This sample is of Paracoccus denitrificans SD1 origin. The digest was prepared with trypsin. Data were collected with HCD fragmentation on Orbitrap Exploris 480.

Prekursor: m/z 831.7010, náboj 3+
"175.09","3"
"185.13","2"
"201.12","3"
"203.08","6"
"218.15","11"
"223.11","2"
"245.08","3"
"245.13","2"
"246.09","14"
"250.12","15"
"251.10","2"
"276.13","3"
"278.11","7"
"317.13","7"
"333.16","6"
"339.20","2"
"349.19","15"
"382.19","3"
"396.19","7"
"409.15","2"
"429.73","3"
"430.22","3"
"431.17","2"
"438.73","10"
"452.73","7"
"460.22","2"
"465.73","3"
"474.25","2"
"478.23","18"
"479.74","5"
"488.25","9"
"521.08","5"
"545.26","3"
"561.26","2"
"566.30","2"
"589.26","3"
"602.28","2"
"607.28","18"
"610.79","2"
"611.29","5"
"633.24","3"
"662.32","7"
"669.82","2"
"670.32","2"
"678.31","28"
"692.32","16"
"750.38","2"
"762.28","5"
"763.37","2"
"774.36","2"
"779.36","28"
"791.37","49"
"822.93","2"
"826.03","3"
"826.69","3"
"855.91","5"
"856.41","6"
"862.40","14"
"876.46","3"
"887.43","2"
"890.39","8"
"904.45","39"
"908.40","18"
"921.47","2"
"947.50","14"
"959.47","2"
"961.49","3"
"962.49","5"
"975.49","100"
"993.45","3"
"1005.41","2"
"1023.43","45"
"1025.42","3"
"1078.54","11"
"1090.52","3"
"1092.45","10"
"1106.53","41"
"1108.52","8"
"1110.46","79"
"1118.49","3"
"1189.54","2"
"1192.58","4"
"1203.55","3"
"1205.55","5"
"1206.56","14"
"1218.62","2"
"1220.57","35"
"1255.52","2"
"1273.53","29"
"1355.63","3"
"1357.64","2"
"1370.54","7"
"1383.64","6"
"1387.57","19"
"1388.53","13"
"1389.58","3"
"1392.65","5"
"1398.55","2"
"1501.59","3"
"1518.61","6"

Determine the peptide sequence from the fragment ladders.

The uncharged mass of the precursor at m/z 831.7010 (3+) is 2492.081 Da.

y series from the C-terminal end, starting value H2O + H+ (19.018):
y2 218.15: +199.13 = a mass that would fit A + K
y3 349.19: +131.04 = M
y4 478.23: +129.04 = E
y5 607.28: +129.05 = E
y6 678.31: +71.03 = A
y7 779.36: +101.05 = T
y8 908.40: +129.04 = E
y9 1023.43: +115.03 = D
y10 1110.46: +87.03 = S
y11 1273.53: +163.07 = Y
y12 1387.57: +114.04 = N
y13 1518.61: +131.04 = M
From the last y ion to the whole peptide (MH+): 974.48 = a gap (residues unknown)

Series: b; read from: N-terminus; start: a proton (1.007):
b? 662.32: +661.31 = a gap (residues unknown)
b? 791.37: +129.05 = E
b? 904.45: +113.08 = L/I
b? 975.49: +71.04 = A
b? 1106.53: +131.04 = M
b? 1220.57: +114.04 = N
b? 1383.64: +163.07 = Y

Together the steps give [gap 661.31]ELAMNYSDETAEEM[gap 199.13], with each open stretch written as its mass. L is written for L/I.

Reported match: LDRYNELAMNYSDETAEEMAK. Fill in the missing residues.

LDRYN accounts for the 661.31 gap (calc. 661.318).
AK accounts for the 199.13 gap (calc. 199.132).
Its calculated mass is 2492.084 Da, and the precursor gives 2492.081.

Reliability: 99%
Fragment matches: 218.15 y2, 349.19 y3, 478.23 y4, 607.28 y5, 678.31 y6, 779.36 y7, 908.40 y8, 1023.43 y9, 1110.46 y10, 1273.53 y11, 1387.57 y12, 1518.61 y13, 662.32 b5, 791.37 b6, 396.19 b6++, 904.45 b7, 452.73 b7++, 975.49 b8, 488.25 b8++, 1106.53 b9, 1220.57 b10, 610.79 b10++, 1383.64 b11, 692.32 b11++, 460.22 y4-H2O, 589.26 y5-H2O, 890.39 y8-H2O, 1005.41 y9-H2O, 1092.45 y10-H2O, 1255.52 y11-H2O, 1370.54 y12-NH3, 1501.59 y13-NH3, 887.43 b7-NH3, 479.74 b8-NH3++, 545.26 b9-NH3++, 1203.55 b10-NH3, 602.28 b10-NH3++, 201.12 a2, 763.37 a6, 876.46 a7, 947.50 a8, 1078.54 a9, 1192.58 a10, 826.03 p-NH3+++, 175.09 internal AM-CO, 185.13 internal LA, 203.08 internal AM, 223.11 internal YS-CO, 245.08 internal DE, 246.09 internal MN, 250.12 internal YN-CO, 251.10 internal YS, 278.11 internal YN, 317.13 internal AMN, 409.15 internal MNY, 431.17 internal ETAE